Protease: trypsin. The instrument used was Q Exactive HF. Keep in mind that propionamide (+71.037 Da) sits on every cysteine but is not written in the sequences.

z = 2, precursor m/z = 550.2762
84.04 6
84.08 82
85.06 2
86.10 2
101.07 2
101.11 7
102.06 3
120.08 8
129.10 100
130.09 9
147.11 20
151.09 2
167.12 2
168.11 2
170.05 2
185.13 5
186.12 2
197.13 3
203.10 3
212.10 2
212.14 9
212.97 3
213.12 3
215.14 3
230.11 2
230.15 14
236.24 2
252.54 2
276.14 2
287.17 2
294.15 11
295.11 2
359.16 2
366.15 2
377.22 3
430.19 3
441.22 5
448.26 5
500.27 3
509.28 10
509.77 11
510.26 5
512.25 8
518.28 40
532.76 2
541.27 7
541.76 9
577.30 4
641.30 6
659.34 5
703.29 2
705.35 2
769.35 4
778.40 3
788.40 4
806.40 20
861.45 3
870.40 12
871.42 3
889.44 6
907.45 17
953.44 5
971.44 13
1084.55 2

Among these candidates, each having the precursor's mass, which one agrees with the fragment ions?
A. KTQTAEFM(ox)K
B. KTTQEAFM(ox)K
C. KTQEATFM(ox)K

Pick B, KTTQEAFM(ox)K.

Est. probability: 99%
Ions assigned:
- y1, 147.11
- y2, 294.15
- y3, 441.22
- y4, 512.25
- y5, 641.30
- y6, 769.35
- y7, 870.40
- y8, 971.44
- b2, 230.15
- b6, 659.34
- b7, 806.40
- b8, 953.44
- y1-H2O, 129.10
- y1-NH3, 130.09
- y2-H2O, 276.14
- y3-CH4SO, 377.22
- y4-CH4SO, 448.26
- y5-CH4SO, 577.30
- y8-CH4SO, 907.45
- b2-H2O, 212.14
- b2-NH3, 213.12
- b7-H2O, 788.40
- b8-CH4SO, 889.44
- a1, 101.11
- a7, 778.40
- precursor-CH4SO(2+), 518.28
- precursor-H2O(2+), 541.27
- precursor-NH3(2+), 541.76
- int(TQE), 359.16
- int(AFM(ox)), 366.15
- int(TQEA), 430.19
- immonium E-H2O, 84.04
- immonium K-NH3, 84.08
- immonium Q, 101.07
- immonium E, 102.06
- immonium F, 120.08